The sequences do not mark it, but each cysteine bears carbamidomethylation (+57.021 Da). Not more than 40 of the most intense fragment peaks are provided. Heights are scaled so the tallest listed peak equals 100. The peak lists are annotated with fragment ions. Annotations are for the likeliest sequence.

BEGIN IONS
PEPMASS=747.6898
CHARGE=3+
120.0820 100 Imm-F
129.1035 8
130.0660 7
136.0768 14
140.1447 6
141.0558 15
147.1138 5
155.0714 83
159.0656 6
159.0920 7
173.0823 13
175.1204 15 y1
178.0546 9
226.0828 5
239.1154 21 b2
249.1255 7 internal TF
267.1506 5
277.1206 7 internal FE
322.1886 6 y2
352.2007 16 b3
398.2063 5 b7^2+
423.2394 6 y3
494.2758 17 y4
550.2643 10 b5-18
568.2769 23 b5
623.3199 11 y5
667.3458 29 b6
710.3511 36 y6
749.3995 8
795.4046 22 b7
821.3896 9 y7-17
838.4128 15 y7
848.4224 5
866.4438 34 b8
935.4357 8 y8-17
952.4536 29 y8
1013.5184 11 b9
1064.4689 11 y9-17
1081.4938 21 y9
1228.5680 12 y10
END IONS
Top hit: THLSEVQAFFENQSEATFR, 99%
Elemental formula: C99H145N27O33
Matched intensity: 71%
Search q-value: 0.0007
Source protein: Leucyl-cystinyl aminopeptidase (LNPEP, Q9UIQ6)
Location: 978-996
Residues whose order the peaks leave open: T1-H2, S4-E5

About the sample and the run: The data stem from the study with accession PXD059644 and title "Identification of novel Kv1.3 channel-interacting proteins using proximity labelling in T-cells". The origin of the sample is Homo sapiens. Sample conditions: strain: Jurkat clone E6-1; material: cells; medium: RPMI-1640 with 10% FBS. Enzyme: trypsin. Mass spectrometer used: Q Exactive. Multiply charged fragments may be listed at their singly charged m/z, since the data were charge-deconvoluted.